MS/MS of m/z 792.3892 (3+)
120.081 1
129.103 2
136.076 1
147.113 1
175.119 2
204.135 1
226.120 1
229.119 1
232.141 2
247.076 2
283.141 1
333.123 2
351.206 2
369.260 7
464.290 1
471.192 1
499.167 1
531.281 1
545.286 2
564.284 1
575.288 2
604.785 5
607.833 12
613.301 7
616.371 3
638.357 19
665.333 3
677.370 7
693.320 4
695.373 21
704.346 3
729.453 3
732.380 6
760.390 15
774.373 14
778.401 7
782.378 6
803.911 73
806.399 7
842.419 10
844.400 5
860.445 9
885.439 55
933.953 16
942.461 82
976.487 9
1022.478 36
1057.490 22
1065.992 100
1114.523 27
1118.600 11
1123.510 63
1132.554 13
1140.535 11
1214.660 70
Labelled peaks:
147.113  y1
204.135  y2
351.206  y3
464.290  y4
695.373  y7
842.419  y8
1057.490  y10
613.301  y12 2+
693.320  b8
806.399  b9
976.487  b11
129.103  y1-H2O
677.370  y7-H2O
604.785  y12-NH3 2+
1132.554  b13-H2O
778.401  a9
120.081  immonium F
Peptide: GANAGNAHLLGSSPANTM[Oxidation]SGSLFGK, probability 90%
Formula: C99H159N31O35S
Theoretical neutral mass: 2374.1336 Da
Matched intensity: 15%
Bonds covered: 11 of 24
Neutral mass: 2374.146 Da

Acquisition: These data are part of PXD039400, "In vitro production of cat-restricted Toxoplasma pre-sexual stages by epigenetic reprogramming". Organisms in this study: Homo sapiens and Toxoplasma gondii RH. Enzyme used for proteolysis: trypsin. What were the spectra measured on? Q Exactive HF.